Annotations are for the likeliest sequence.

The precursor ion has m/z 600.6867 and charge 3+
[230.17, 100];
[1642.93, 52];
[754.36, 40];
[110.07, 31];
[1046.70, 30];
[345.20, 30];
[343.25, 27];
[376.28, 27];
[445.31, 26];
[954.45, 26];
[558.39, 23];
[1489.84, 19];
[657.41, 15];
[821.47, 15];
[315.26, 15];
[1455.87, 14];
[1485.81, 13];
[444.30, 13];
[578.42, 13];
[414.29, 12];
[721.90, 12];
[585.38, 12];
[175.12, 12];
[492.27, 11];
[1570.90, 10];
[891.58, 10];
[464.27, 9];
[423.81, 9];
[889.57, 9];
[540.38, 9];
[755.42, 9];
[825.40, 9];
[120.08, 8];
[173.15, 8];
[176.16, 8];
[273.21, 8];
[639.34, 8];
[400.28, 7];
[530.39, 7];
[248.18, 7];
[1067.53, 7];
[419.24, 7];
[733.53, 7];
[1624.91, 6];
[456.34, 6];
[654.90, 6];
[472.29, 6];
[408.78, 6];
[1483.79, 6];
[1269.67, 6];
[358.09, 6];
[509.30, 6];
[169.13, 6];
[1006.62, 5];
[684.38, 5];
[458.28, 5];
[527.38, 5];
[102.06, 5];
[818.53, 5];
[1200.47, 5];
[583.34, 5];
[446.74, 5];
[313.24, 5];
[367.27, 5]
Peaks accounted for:
y1: 376.28
y2: 733.53
y2++: 367.27
y3++: 423.81
y5: 1046.70
y7++: 654.90
y8: 1455.87
b1: 345.20
b2: 492.27
b3: 639.34
b4: 754.36
b5: 825.40
b6: 954.45
b7: 1067.53
a2: 464.27
imm E: 102.06
imm F: 120.08
intact tag: 230.17
Suggested sequence: [+229.1629]-DFFDAEIK[+229.1629]K[+229.1629]
Match confidence: confident, 99%
Lower-ranked matches: none close
Modified residues: a TMT 6/10/11-plex tag on the N-terminus, a TMT 6/10/11-plex tag on K8 and a TMT 6/10/11-plex tag on K9
Explained intensity: 41%
Cleavages seen: 8 of 8
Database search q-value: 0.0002
Source protein: Bifunctional glutamate/proline--tRNA ligase (EPRS1, P07814)
Protein's organism: Homo sapiens
Measured neutral mass: 1799.038 Da

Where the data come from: The sample was sourced from Homo sapiens. Experimental condition: material: secretome (cell culture supernatant). Digestion: trypsin. Data acquired on Q Exactive.